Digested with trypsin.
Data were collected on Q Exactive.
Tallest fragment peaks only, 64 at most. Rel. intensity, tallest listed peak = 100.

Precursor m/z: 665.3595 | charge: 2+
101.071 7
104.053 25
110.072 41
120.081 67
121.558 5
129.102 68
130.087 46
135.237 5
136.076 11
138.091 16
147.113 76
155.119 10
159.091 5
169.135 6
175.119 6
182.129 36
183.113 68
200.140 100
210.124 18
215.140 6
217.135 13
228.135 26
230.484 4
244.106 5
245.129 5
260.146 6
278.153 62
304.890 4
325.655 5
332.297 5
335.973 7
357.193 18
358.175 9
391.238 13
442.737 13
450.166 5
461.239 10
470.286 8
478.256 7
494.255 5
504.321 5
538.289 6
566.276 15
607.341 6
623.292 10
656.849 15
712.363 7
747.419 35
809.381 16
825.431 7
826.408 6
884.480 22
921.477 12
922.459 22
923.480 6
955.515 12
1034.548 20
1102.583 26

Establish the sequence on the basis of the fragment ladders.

Given a precursor m/z of 665.3595 and a charge of 2+, the neutral mass equals 1328.704 Da.

y-ion series, C-terminus onward, starting at 19.018 (water plus a proton):
y1 147.113: +128.095 = K
y2 278.153: +131.040 = M
y3 391.238: +113.085 = L/I
y4 504.321: +113.083 = L/I
y6 747.419: +243.098 = a gap, perhaps D + Q, or E + N, or G + W
y7 884.480: +137.061 = H
y8 955.515: +71.035 = A
y9 1102.583: +147.068 = F
Remainder from the last y ion to MH+: 227.13 = a gap, perhaps A + R, or L/I + N, or Q + V

b series, N-terminal residue first, counted from a proton (1.007):
b2 228.135: +227.128 = a gap, perhaps A + R, or L/I + N, or Q + V
b 826.408: +598.273 = an unread stretch

Result: [gap 227.128]FAH[gap 243.098]LLMK, incomplete where a mass is shown. Each L may be isoleucine.

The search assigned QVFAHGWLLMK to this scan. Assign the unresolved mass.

227.128: QV, 227.127 by calculation
243.098: GW, 243.101 by calculation
Its calculated mass is 1328.706 Da, and the precursor gives 1328.704.

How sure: 0.99
Peak annotations: 147.113 -> y1 | 278.153 -> y2 | 391.238 -> y3 | 504.321 -> y4 | 747.419 -> y6 | 884.480 -> y7 | 442.737 -> y7²⁺ | 955.515 -> y8 | 478.256 -> y8²⁺ | 1102.583 -> y9 | 228.135 -> b2 | 826.408 -> b7 | 129.102 -> y1-H2O | 130.087 -> y1-NH3 | 210.124 -> b2-H2O | 357.193 -> b3-H2O | 358.175 -> b3-NH3 | 566.276 -> b5-NH3 | 623.292 -> b6-NH3 | 809.381 -> b7-NH3 | 921.477 -> b8-H2O | 922.459 -> b8-NH3 | 461.239 -> b8-H2O²⁺ | 1034.548 -> b9-H2O | 101.071 -> a1 | 200.140 -> a2 | 656.849 -> precursor-NH3²⁺ | 217.135 -> int LM-CO | 244.106 -> int GW | 245.129 -> int LM | 104.053 -> imm(M) | 110.072 -> imm(H) | 120.081 -> imm(F) | 159.091 -> imm(W)